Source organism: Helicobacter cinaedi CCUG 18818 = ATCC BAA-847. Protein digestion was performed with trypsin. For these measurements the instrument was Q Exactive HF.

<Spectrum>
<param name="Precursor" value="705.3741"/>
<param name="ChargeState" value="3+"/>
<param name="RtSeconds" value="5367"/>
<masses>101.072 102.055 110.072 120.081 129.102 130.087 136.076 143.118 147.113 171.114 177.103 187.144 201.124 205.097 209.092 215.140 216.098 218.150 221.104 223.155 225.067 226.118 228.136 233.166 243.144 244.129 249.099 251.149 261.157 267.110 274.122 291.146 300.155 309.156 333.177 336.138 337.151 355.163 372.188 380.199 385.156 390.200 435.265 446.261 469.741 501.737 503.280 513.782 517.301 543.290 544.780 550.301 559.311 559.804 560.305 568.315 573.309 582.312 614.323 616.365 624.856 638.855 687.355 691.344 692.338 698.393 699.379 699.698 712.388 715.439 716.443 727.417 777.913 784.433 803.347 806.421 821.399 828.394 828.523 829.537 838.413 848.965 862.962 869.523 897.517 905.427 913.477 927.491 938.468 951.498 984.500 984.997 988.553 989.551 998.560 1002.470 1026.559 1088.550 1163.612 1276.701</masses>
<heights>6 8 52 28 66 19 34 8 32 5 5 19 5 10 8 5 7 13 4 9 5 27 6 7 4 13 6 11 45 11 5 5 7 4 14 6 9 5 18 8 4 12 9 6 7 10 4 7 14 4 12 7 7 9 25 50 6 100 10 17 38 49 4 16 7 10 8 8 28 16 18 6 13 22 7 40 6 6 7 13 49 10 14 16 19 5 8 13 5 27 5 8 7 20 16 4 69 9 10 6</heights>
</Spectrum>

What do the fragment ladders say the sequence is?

The precursor m/z of 705.3741 at charge 3+ translates to a neutral mass of 2113.100 Da.

y ions in order from the C-terminus, measured from water plus a proton (19.018):
y1 147.113: +128.095 = K
y2 261.157: +114.044 = N
y3 390.200: +129.043 = E
y4 503.280: +113.080 = L/I
y5 560.305: +57.025 = G
y6 691.344: +131.039 = M
y7 838.413: +147.069 = F
y8 951.498: +113.085 = L/I
y9 1088.550: +137.052 = H
Intact peptide (MH+) less the final y ion: 1025.56 = an unread stretch

b ions read from the N-terminal end; the starting point is a proton (1.007):
b 614.323: +613.316 = an unread stretch
b 727.417: +113.094 = L/I
b 784.433: +57.016 = G
b 897.517: +113.084 = L/I
b 1026.559: +129.042 = E
b 1163.612: +137.053 = H
b 1276.701: +113.089 = L/I

The steps fix <gap 613.316>LGLEHLFMGLENK, where a mass stands for residues that they leave open. Mass does not tell L from I, so L stands for either.

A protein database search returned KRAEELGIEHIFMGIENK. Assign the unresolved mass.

613.316 Da is KRAEE, whose residues add up to 613.318.
Total: 2113.099 Da calculated, 2113.100 Da from the precursor.

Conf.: confident, 99%
Peak labels: 582.312 b10++, 1026.559 b9+, 129.102 y1-H2O+, 110.072 immonium H, 838.413 y7+, 638.855 b11++, 261.157 y2+, 806.421 b14++, 147.113 y1+, 712.388 b12++, 120.081 immonium F, 951.498 y8+, 560.305 y5+, 784.433 b7+, 897.517 b8+, 130.087 y1-NH3+, 372.188 y3-H2O+, 869.523 a8+, 691.344 y6+, 998.560 a9+, 862.962 b15++, 244.129 y2-NH3+, 927.491 b16++, 777.913 b13++, 544.780 y9++, 390.200 y3+, 267.110 int(EH), 251.149 int(HI), 1163.612 b10+, 614.323 b5+, 1088.550 y9+, 223.155 int(HI-CO), 984.997 y17-NH3++, 102.055 immonium E, 143.118 int(LG-CO), 699.698 p-NH3+++, 513.782 b9++, 300.155 int(ELG), 573.309 b10-H2O++, 727.417 b6+, 336.138 int(FMG), 249.099 int(EH-H2O), 1276.701 b11+, 984.500 b17++, 171.114 int(LG), 503.280 y4+, 243.144 b4++